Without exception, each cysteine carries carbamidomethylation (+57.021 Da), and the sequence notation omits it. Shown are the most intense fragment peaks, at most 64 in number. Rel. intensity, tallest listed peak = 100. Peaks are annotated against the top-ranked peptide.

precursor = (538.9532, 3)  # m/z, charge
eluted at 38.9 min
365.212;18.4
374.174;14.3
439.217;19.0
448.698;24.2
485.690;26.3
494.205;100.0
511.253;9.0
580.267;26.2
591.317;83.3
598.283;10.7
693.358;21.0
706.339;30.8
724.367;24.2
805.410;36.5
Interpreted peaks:
365.21 → y3
374.17 → int(PEF)
511.25 → b5
580.27 → b6-H2O
591.32 → y5
598.28 → b6
693.36 → b7-H2O
706.34 → y6
805.41 → y7
Call: NPDLASLVVDPEFAK [0.90]
Mods: none
Formula: C73H115N17O24
Precursor mass error: +4.8 ppm
Bonds covered: 6 of 14
Neutral mass: 1613.838 Da
Order not fixed by the main ion series: N1-A5, L7-V8, P11-E12, F13-K15

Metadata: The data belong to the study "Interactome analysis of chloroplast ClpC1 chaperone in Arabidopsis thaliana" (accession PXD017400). This one is from Arabidopsis thaliana. Experimental condition: material: rosette leaf, StrepTactin affinity eluate. Enzyme: trypsin. Instrument = Q Exactive.